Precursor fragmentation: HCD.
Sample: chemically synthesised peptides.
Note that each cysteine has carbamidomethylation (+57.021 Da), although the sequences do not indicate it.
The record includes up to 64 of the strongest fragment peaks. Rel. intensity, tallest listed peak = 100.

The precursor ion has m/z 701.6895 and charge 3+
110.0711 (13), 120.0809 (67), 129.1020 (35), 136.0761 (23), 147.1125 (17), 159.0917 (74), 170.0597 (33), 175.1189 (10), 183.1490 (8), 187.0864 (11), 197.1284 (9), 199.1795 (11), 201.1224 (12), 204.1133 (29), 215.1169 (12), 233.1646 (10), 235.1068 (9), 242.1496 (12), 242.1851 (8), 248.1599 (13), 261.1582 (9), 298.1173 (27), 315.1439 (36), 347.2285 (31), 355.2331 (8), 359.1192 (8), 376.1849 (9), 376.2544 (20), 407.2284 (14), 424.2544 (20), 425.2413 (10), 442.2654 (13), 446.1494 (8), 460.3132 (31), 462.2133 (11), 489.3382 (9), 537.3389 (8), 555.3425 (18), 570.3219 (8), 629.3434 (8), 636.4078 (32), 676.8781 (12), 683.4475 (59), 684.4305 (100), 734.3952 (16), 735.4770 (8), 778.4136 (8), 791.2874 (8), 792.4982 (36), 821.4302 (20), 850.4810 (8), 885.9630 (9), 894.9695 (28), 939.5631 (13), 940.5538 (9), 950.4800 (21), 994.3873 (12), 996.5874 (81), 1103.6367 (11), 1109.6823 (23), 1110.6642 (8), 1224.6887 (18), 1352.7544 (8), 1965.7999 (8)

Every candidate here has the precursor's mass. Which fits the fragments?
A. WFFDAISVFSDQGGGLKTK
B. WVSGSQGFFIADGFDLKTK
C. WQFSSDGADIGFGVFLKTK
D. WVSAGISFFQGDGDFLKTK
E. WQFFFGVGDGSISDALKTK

C: WQFSSDGADIGFGVFLKTK. b and y ions matched to peaks: 4 for A, 4 for B, 20 for C, 5 for D and 8 for E.

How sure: confident
What each peak is:
* 120.0809 = immonium F
* 129.1020 = y1-H2O
* 147.1125 = y1
* 159.0917 = immonium W
* 233.1646 = int(FL-CO)
* 235.1068 = int(FS)
* 242.1851 = int(LK)
* 248.1599 = y2
* 261.1582 = int(FL)
* 298.1173 = b2-NH3
* 315.1439 = b2
* 359.1192 = int(DGAD)
* 376.2544 = y3
* 462.2133 = b3
* 489.3382 = y4
* 555.3425 = y10 2+
* 636.4078 = y5
* 676.8781 = y13 2+
* 734.3952 = y14 2+
* 735.4770 = y6
* 792.4982 = y7
* 821.4302 = y16 2+
* 885.9630 = y17-H2O 2+
* 894.9695 = y17 2+
* 939.5631 = y8
* 950.4800 = y18-NH3 2+
* 994.3873 = b9
* 996.5874 = y9
* 1109.6823 = y10
* 1224.6887 = y11
* 1352.7544 = y13